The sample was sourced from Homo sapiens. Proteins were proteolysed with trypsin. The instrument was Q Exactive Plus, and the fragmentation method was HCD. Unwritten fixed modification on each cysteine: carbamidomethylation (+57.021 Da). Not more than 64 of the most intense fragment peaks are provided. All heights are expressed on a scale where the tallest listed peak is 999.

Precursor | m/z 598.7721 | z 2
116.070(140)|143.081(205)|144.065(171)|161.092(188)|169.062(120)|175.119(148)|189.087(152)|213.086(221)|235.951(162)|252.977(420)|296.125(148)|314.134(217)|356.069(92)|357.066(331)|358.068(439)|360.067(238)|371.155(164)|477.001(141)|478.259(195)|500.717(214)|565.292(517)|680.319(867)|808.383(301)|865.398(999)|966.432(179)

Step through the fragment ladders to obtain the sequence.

Converting the precursor at m/z 598.7721 (2+) to neutral mass gives 1195.530 Da.

From the C-terminus, the y series, with water plus one proton (19.018) as its origin:
y1 175.119: +156.101 = R
y ion 478.259: +303.140 = a gap (could be M(+15.99) + R, in either order)
y ion 565.292: +87.033 = S
y ion 680.319: +115.027 = D
y ion 808.383: +128.064 = Q
y ion 865.398: +57.015 = G
y ion 966.432: +101.034 = T
From the last y ion to the whole peptide (MH+): 230.10 = a gap (could be E + T, or M + V, in either order)

What the steps support is <gap 230.10>TGQDS<gap 303.140>R; they leave the rest open.

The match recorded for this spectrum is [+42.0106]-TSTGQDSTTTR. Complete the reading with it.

230.10 Da is [+42.0106]-TS, whose residues add up to 230.090.
303.140 Da is TTT, whose residues add up to 303.143.
Total: 1195.532 Da calculated, 1195.530 Da from the precursor.

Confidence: secure, 99%
Fragment assignments: 116.070 [a1] | 144.065 [b1] | 161.092 [int. ST-28] | 175.119 [y1] | 189.087 [int. ST] | 213.086 [b2-18] | 314.134 [b3-18] | 371.155 [b4-18] | 478.259 [y4] | 565.292 [y5] | 680.319 [y6] | 808.383 [y7] | 865.398 [y8] | 966.432 [y9]